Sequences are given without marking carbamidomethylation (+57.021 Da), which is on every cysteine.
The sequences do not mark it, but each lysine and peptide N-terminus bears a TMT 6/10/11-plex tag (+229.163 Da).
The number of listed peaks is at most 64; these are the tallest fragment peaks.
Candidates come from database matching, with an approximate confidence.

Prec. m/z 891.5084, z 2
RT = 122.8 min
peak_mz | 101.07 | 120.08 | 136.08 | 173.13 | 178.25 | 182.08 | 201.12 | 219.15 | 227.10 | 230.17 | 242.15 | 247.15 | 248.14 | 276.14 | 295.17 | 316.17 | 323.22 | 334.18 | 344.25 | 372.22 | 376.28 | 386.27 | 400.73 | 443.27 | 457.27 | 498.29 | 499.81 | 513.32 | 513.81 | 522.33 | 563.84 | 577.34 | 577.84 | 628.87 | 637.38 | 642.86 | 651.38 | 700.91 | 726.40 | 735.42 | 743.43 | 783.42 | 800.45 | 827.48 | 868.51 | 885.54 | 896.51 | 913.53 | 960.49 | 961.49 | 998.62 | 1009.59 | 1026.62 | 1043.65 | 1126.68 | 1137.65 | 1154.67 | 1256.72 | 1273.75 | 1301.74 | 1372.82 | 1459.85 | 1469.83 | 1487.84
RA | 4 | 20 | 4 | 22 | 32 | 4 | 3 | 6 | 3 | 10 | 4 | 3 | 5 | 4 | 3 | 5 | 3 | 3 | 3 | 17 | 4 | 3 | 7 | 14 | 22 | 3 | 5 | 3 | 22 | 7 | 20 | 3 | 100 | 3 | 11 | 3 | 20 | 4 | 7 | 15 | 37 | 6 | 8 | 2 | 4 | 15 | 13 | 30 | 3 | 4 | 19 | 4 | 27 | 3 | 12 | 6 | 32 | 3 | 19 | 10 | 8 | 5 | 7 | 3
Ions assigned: {"b(8)++": 577.84, "b(4)": 743.43, "b(8)": 1154.67, "b(6)": 913.53, "b(7)": 1026.62, "b(6)++": 457.27, "internal SI-CO": 173.13, "b(7)++": 513.81, "b(9)++": 651.38, "F immonium": 120.08, "a(7)": 998.62, "a(9)": 1273.75, "a(6)": 885.54, "b(11)-H2O++": 735.42, "b(6)-NH3": 896.51, "a(8)": 1126.68, "b(9)": 1301.74, "whole tag": 230.17, "b(5)": 800.45, "b(11)-H2O": 1469.83, "b(4)-NH3": 726.40, "b(8)-NH3": 1137.65, "b(5)-NH3": 783.42, "internal FV-CO": 219.15, "internal QF-CO": 248.14, "internal FVS-H2O": 316.17, "a(11)": 1459.85, "internal IQ": 242.15, "b(7)-NH3": 1009.59, "Q immonium": 101.07, "internal QF": 276.14, "y(1)": 182.08, "b(10)++": 700.91, "Y immonium": 136.08, "b(1)": 386.27, "internal FV": 247.15, "b(2)-NH3": 498.29, "b(11)": 1487.84, "b(9)-NH3++": 642.86, "internal SI": 201.12, "y(2)": 295.17, "internal FVS": 334.18}
Suggested sequence: RELDGLIQFVSIY
Match probability: 99%
Modifications: only the fixed ones | Calculated monoisotopic mass: 1780.9926 Da | Precursor error: +5.4 ppm | Intensity explained: 77% | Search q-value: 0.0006 | From protein: Aspartate--tRNA(Asp/Asn) ligase (aspS, B8FQR6) | Residues: 337-349 | Organism: Desulfitobacterium hafniense | Neutral mass: 1781.002 Da | Peptide ends: one end was not made by the enzyme | Residues the ladder does not order: E2-D4

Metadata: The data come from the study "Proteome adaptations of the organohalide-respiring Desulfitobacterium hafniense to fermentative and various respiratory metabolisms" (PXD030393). Material from Desulfitobacterium hafniense DCB-2 was analysed. Sample details: strain: DCB-2; material: cells; extract: OFF-Gel peptide fraction; fraction: 01. The peptides come from proteins digested with trypsin. Data were collected with HCD fragmentation on Orbitrap Fusion Lumos.